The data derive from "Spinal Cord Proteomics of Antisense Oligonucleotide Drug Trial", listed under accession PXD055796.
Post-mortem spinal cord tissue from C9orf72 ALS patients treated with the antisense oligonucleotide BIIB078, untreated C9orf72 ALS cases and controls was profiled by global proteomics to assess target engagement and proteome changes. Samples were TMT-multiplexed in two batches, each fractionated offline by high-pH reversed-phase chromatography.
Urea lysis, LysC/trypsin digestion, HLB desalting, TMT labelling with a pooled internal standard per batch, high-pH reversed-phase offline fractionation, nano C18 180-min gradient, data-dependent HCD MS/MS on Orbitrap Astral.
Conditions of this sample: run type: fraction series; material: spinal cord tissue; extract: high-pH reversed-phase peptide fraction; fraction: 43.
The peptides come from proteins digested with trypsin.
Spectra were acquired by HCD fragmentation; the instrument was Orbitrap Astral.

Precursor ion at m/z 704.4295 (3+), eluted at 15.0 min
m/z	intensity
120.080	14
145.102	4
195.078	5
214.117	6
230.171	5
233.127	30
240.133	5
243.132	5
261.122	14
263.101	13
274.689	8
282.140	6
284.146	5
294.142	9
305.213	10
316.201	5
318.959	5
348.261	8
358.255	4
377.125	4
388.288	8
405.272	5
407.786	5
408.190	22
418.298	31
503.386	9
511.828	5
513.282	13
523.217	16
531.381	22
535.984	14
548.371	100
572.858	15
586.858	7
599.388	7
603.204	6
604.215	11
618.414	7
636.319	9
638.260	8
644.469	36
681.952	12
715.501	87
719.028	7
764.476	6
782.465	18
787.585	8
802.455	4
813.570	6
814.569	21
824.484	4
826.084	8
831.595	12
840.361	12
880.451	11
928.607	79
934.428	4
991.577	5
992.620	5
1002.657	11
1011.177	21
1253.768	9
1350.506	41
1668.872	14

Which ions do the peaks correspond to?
[(120.080, "Imm-F"), (214.117, "int VN"), (233.127, "int PY-CO"), (261.122, "int PY"), (263.101, "int FD"), (274.689, "y2^2+"), (305.213, "cleaved tag"), (408.190, "int PYF"), (418.298, "b1"), (503.386, "a2"), (523.217, "int PYFD"), (531.381, "b2"), (548.371, "y2"), (644.469, "b3"), (715.501, "b4"), (814.569, "b5"), (928.607, "b6")]

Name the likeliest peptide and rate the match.
(tmtpro)-ILIAVNPYFDIPK(tmtpro)
Conf.: 99%

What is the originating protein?
Unconventional myosin-VI (MYO6, Q9UM54), residues 93 to 105.

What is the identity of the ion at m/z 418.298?
That's b1 at m/z 418.298, in other words the first residue (I), charge 1+.